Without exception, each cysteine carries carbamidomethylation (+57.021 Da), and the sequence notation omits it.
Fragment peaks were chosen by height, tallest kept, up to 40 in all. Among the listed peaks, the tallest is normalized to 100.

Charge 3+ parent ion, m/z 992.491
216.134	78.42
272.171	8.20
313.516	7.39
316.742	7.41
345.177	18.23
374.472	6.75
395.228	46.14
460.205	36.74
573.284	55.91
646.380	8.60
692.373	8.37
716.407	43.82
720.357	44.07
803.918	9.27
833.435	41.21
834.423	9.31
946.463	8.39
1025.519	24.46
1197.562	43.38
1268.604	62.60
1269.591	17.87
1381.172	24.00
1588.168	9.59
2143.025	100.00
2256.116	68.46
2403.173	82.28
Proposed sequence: SKEDLFLGVCETSLKAGDGHDAHLFTK
Confidence: fairly high, 90%
Chemical formula: C130H203N35O43S
Theoretical neutral mass: 2974.4495 Da
Matched intensity: 86%
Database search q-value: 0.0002
Protein match: Putative transcriptional regulator, TetR family (Modular protein) (NVIE_002180, A0A060HLG6)
Residues: 120-146
Taxon: Nitrososphaera viennensis
Precursor neutral mass: 2974.451 Da
Explained peaks: 216.134: b2, 345.177: b3, 395.228: y3, 460.205: b4, 573.284: b5, 716.407: y6, 720.357: b6, 833.435: b7, 1025.519: y9, 1197.562: y11, 1268.604: y12, 2143.025: y20, 2256.116: y21, 2403.173: y22

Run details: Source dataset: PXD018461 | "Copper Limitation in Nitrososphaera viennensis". Sample: Nitrososphaera viennensis EN76. Experimental condition: strain: EN76; material: cells; treatment: copper limitation (TETA chelator); time: 13 days; extract: TRIzol protein extract. Protease: trypsin. Note that the instrument was Q Exactive Plus. Multiply charged fragments may be listed at their singly charged m/z, since the data were charge-deconvoluted.